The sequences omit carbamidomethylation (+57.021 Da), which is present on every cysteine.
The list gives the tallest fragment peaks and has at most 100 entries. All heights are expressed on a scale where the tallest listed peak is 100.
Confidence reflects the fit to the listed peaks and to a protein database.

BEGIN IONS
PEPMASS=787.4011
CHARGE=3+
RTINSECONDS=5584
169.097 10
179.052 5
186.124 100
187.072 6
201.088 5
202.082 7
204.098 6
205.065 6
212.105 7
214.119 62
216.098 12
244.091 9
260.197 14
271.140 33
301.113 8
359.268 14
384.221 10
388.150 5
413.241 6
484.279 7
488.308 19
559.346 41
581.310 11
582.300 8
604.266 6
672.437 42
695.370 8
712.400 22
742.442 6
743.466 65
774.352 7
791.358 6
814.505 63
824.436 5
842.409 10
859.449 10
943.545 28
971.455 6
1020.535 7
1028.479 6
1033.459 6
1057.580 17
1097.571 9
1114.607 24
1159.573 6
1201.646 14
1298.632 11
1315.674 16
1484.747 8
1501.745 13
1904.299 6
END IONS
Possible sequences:
- NVGLTNIM[Oxidation]GENSGNEAALAEVIK | high, 99%
Modified residues: oxidation on M8
Chemical formula: C98H166N28O37S
Share of listed intensity explained: 84%
From protein: Nicotinamide/nicotinic acid mononucleotide adenylyltransferase 3 (RvY_04610-1, A0A1D1USU4)
Protein's organism: Ramazzottius varieornatus
Observed mass: 2359.181 Da
Assigned peaks: 260.197 y(2); 359.268 y(3); 488.308 y(4); 559.346 y(5); 672.437 y(6); 743.466 y(7); 814.505 y(8); 943.545 y(9); 1057.580 y(10); 1114.607 y(11); 1201.646 y(12); 1315.674 y(13); 1501.745 y(15); 214.119 b(2); 271.140 b(3); 384.221 b(4); 712.400 b(7); 1097.571 y(11)-NH3; 581.310 b(6)-H2O; 695.370 b(7)-NH3; 842.409 b(8)-NH3; 1028.479 b(10)-NH3; 186.124 a(2); 187.072 internal-GE; 201.088 internal-EA; 202.082 internal-NS; 205.065 internal-M[Oxidation]G; 216.098 internal-TN; 244.091 internal-EN; 301.113 internal-GEN; 413.241 internal-LAEV

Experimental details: Organisms in this study: Ramazzottius varieornatus and Hypsibius exemplaris. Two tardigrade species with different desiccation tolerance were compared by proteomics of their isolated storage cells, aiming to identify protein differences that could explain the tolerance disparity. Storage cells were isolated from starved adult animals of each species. Enzyme used for proteolysis: trypsin. Tandem mass spectra were obtained on Orbitrap Exploris 480 by means of HCD fragmentation.